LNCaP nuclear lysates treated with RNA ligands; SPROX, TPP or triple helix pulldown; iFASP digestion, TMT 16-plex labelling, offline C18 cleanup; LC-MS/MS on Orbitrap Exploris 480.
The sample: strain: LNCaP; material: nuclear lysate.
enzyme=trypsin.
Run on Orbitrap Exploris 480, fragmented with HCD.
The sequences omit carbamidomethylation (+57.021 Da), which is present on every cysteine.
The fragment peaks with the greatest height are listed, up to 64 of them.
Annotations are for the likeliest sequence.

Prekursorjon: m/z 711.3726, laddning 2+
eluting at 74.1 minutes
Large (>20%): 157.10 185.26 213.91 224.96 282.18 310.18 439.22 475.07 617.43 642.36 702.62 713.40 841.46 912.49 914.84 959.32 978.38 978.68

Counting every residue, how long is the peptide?
The peptide has 13 residues.

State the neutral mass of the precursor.
1420.731 Da, where the mass equals 2 times (m/z − 1.00728).

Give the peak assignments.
{"642.36": "y5+", "713.40": "y6+", "841.46": "y7+", "912.49": "y8+", "310.18": "b3+", "439.22": "b4+", "282.18": "a3+"}

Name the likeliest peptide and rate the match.
[-17.0265]-QVVEAAQAPIQER
Certainty: near certain, 99%
Other candidates: none close

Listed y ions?
y5, y6, y7 and y8.